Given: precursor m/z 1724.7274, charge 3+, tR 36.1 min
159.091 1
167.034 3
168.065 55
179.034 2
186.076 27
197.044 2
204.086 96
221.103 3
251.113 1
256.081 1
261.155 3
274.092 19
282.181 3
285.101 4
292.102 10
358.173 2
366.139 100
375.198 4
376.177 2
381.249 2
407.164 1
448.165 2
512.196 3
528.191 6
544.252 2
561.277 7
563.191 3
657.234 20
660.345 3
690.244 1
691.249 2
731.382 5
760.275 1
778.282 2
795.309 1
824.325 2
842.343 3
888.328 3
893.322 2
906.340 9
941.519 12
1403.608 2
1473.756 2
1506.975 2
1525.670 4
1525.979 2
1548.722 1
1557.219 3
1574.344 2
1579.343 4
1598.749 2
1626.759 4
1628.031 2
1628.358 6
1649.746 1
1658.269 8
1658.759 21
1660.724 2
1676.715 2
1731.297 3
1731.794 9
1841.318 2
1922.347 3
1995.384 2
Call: no confident match
Measured neutral mass: 5171.160 Da

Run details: Proteolysis was carried out with trypsin. Fragmented by HCD.